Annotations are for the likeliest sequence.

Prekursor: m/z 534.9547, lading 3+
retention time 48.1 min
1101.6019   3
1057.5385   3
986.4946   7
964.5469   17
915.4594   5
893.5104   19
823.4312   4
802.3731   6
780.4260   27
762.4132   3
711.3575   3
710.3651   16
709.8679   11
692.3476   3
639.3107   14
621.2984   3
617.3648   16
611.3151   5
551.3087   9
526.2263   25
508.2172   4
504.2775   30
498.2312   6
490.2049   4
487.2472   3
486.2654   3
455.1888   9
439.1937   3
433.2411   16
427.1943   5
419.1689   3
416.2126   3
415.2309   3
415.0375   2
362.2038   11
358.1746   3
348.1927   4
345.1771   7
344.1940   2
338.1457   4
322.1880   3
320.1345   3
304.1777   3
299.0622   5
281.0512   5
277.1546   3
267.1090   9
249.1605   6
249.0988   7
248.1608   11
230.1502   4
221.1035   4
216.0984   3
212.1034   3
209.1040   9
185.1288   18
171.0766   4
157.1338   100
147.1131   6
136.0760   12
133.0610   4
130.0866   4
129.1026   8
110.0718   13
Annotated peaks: 110.0718 [imm H], 129.1026 [y1-H2O], 130.0866 [y1-NH3], 136.0760 [imm Y], 147.1131 [y1], 157.1338 [a2], 185.1288 [b2], 209.1040 [internal HA], 216.0984 [internal NT], 230.1502 [y2-H2O], 248.1608 [y2], 249.0988 [internal EH-H2O], 249.1605 [internal IY-CO], 267.1090 [internal EH], 277.1546 [internal IY], 320.1345 [internal EHA-H2O], 322.1880 [internal HAI], 338.1457 [internal EHA], 344.1940 [y3-H2O], 345.1771 [y3-NH3], 348.1927 [internal AIY], 358.1746 [internal AANT], 362.2038 [y3], 415.2309 [y4-H2O], 416.2126 [y4-NH3], 433.2411 [y4], 439.1937 [internal TEHA], 455.1888 [internal STEH], 486.2654 [y5-H2O], 487.2472 [y5-NH3], 504.2775 [y5], 551.3087 [y10^2], 611.3151 [a6], 617.3648 [y6], 621.2984 [b6-H2O], 639.3107 [b6], 709.8679 [y13^2], 710.3651 [y13^2+i], 762.4132 [y7-H2O], 780.4260 [y7], 823.4312 [b8], 893.5104 [y8], 964.5469 [y9], 986.4946 [b9], 1101.6019 [y10]
Plausible peptides:
#1 AISTEHAIYLAANTK - near certain, 99%
Modified residues: none | Formula: C71H115N19O23 | Precursor error: +0.6 ppm | Share of listed intensity explained: 82% | Cleavages seen: 11 of 14 | Source protein: Transketolase-like protein 2 (TKTL2, Q9H0I9) | Residues: 455-469

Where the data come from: The analysed material came from Homo sapiens. Fragmentation = HCD.